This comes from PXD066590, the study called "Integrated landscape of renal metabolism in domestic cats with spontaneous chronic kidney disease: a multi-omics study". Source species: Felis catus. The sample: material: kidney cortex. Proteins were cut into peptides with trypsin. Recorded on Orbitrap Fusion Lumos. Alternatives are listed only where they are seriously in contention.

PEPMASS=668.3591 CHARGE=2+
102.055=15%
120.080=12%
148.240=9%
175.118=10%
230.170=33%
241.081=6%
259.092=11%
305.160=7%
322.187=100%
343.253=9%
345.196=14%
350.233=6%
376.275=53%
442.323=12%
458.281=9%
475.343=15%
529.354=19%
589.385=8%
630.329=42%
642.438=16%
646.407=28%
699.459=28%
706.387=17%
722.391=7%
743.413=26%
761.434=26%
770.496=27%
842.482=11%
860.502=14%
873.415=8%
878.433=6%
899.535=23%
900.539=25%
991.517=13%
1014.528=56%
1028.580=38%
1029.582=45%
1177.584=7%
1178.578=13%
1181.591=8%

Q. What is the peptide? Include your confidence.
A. (tmt)-DLGDIVGDFR
Certainty: 0.99

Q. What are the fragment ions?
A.
175.12: y1
322.19: y2
706.39: y6
878.43: y8
991.52: y9
345.20: b1
458.28: b2
630.33: b4
743.41: b5
842.48: b6
1014.53: b8
305.16: y2-NH3
120.08: F immonium
230.17: intact tag

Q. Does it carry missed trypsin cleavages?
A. Missed cleavages: none.